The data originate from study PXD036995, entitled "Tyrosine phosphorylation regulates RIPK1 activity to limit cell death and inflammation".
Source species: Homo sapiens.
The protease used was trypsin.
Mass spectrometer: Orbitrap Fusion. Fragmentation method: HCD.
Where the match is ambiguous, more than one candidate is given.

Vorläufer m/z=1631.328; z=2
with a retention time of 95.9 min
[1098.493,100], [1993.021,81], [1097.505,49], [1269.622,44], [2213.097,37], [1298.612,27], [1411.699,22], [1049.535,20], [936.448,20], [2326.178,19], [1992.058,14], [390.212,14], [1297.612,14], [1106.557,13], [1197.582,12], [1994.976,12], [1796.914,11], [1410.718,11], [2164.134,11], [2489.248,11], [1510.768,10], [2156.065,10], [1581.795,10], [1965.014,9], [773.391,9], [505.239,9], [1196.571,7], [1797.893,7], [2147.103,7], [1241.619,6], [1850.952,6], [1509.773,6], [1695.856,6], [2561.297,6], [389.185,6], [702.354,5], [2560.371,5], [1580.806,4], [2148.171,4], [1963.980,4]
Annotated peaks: y(3) +SQR (390.21), y(4) +D (505.24), y(9) (1098.49), y(10) +V (1197.58), y(11) +T (1298.61), y(12) +I (1411.70), y(13) +V (1510.77), y(14) +A (1581.80), y(15) +N (1695.86), y(16) +T (1796.91), y(18) +PV (1993.02), y(19) +Y (2156.07), y(20) +G (2213.10), y(21) +L (2326.18), y(22) +Y (2489.25), b(3) +MKE (389.19), b(6) +IAE (702.35), b(7) +A (773.39), b(8) +Y (936.45), b(9) +L (1049.54), b(10) +G (1106.56), b(11) +Y (1269.62), b(17) (1850.95), b(20) +ITV (2164.13), b(20)-NH3 (2147.10)
Plausible peptides:
  MKEIAEAYLGYPVTNAVITVPAYFN[+0.9840]DSQR: 0.60
  MKEIAEAYLGYPVTN[+0.9840]AVITVPAYFNDSQR: 0.05
Too few site-determining ions to place the modification firmly.
Neutral mass: 3260.641 Da